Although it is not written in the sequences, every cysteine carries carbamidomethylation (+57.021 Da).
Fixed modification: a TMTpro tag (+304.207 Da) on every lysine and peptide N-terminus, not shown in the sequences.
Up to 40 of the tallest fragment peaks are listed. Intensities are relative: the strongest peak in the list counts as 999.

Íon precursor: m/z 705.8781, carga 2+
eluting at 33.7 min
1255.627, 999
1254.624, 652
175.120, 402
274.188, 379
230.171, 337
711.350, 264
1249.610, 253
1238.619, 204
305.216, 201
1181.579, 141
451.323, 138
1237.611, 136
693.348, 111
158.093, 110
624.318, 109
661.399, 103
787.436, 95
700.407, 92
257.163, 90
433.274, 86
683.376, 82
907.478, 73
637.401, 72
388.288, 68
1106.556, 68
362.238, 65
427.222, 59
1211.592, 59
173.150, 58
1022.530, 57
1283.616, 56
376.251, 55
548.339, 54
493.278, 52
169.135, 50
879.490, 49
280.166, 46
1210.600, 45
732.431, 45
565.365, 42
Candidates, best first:
  GMMSPVTEVR 99%
Mods: only the fixed ones
Elemental formula: C53[13C]7H104N14[15N]2O18S2
Monoisotopic mass: 1409.7331 Da
Backbone bonds with an ion: 7 of 9
Observed mass: 1409.742 Da
Assigned peaks: 158.09 y1-NH3, 175.12 y1, 257.16 y2-NH3, 274.19 y2, 305.22 tag ion, 362.24 b1, 427.22 int. PVTE, 493.28 b2, 624.32 b3, 683.38 y6-NH3, 693.35 b4-H2O, 700.41 y6, 711.35 b4, 787.44 y7, 907.48 b6

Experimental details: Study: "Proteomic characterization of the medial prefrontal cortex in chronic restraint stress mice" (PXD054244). The sample was sourced from Mus musculus. The sample: material: medial prefrontal cortex. The peptides result from digestion with trypsin. Mass spectrometer: Orbitrap Fusion Lumos.